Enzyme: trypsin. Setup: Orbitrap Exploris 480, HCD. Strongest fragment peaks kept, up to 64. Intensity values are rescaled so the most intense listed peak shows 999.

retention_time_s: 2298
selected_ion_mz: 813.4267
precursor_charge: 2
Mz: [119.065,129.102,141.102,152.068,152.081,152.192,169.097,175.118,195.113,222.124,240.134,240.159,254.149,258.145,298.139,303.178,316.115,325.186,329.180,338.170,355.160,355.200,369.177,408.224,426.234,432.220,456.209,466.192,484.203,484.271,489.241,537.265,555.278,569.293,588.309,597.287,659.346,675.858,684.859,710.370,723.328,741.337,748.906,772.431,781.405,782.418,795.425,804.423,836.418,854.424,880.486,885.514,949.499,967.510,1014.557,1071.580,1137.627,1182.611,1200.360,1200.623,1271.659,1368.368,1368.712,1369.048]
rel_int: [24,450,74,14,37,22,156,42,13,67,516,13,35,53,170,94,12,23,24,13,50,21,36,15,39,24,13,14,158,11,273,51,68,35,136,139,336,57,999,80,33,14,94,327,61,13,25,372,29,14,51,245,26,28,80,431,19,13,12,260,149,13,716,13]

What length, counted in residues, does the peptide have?
The peptide has 16 residues.

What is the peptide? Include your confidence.
1. EKPAEGEIIAVGEGAR [near certain, 99%]

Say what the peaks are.
int(PA-CO): 141.102
int(PA): 169.097
y1: 175.118
b2-H2O: 240.134
b2: 258.145
int(PAE): 298.139
y3: 303.178
int(EGE): 316.115
b3-NH3: 338.170
int(PAEG): 355.160
b3: 355.200
b4-H2O: 408.224
b4: 426.234
y4: 432.220
int(PAEGE): 484.203
y5: 489.241
b5-H2O: 537.265
b5: 555.278
y6: 588.309
int(PAEGEI): 597.287
y7: 659.346
y14-H2O 2+: 675.858
y14 2+: 684.859
b7-H2O: 723.328
b7: 741.337
y15 2+: 748.906
y8: 772.431
parent-H2O 2+: 804.423
b8-H2O: 836.418
b8: 854.424
y9: 885.514
b9-H2O: 949.499
b9: 967.510
y10: 1014.557
y11: 1071.580
y12-H2O: 1182.611
y12: 1200.623
y13: 1271.659
y14: 1368.712

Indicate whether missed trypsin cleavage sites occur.
It has none.

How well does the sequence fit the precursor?
The expected m/z is 813.4283, making the error -2.0 ppm.